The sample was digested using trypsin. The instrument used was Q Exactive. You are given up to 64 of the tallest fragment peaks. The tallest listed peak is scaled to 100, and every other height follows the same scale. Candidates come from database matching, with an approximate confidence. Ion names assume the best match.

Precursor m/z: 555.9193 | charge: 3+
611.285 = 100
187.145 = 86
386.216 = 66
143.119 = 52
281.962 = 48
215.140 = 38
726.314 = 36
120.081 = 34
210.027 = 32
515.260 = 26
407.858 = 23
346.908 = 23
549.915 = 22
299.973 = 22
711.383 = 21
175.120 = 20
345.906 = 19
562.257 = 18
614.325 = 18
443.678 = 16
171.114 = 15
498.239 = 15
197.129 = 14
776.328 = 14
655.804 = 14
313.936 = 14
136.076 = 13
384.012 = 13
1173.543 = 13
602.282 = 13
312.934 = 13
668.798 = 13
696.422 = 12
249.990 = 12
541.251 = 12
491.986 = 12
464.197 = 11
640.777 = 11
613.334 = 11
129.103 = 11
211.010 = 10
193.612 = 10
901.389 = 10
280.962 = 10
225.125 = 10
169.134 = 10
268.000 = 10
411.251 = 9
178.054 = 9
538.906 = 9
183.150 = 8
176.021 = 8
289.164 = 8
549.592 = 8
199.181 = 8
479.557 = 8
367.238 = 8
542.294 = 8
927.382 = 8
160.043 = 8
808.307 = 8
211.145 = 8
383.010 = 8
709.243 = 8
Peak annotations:
175.120 y1 +R
289.164 y3 +GG
386.216 y4 +P
193.612 y4++
515.260 y5 +E
614.325 y6 +V
711.383 y7 +P
611.285 y11++
668.798 y12++ +D
726.314 y13++ +D
215.140 b2 +TL
709.243 b6
808.307 b7 +V
602.282 y11-H2O++
197.129 b2-H2O
187.145 a2
549.915 parent-H2O+++
120.081 imm F
ID: TLDDPEVFPVEPGGR + a calcium ion in place of two protons (+37.947 Da) (site open) (confidence 90%)
Precursor neutral mass: 1664.736 Da